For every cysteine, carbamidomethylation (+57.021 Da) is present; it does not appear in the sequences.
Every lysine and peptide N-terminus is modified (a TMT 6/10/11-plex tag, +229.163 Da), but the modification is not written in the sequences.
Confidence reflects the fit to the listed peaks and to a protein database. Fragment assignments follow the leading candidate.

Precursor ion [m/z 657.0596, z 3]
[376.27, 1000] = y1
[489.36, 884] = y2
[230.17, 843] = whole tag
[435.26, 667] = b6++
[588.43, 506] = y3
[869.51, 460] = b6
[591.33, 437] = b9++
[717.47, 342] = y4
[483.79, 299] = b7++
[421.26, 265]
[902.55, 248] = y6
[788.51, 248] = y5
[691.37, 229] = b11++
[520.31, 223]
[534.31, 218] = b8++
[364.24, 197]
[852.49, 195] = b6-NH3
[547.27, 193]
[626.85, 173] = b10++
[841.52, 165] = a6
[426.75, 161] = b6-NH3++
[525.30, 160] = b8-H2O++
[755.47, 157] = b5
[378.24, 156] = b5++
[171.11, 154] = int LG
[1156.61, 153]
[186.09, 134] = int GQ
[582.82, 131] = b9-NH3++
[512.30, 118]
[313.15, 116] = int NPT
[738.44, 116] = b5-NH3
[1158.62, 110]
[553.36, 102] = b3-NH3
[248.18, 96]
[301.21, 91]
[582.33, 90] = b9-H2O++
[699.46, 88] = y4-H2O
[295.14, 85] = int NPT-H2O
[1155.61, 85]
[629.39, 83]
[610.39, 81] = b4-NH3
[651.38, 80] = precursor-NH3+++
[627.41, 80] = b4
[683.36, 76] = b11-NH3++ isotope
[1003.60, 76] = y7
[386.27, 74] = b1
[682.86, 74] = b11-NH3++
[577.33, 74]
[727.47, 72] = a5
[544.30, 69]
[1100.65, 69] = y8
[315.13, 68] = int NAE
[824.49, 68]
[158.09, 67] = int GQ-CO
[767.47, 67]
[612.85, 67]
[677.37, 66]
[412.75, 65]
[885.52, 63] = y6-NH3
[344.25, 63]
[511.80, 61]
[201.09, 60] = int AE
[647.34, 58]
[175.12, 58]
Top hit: RALGQNPTNAEVLK
ID confidence: 0.99
Modifications: only the fixed ones; Elemental formula: C80[13C]8H151N23[15N]2O25; Error: +2.4 ppm; Intensity explained: 80%; Cleavages seen: 11 of 13; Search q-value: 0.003; Neutral mass: 1968.157 Da; Peptide ends: one end was not made by the enzyme; Order not shown by the fragments: A2-G4

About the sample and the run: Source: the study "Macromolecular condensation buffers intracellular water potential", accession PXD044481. Source organism: Mus musculus. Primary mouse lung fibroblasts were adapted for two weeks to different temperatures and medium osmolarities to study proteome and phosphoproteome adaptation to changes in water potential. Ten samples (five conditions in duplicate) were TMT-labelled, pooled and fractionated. Recorded for this sample: material: primary lung fibroblasts; tmt channels: control, hypoosmotic, hyperosmotic, low temperature, high temperature (duplicates) mixed in one run. Digestion was done with trypsin. The fragmentation method was HCD, and the measurements were made on Q Exactive.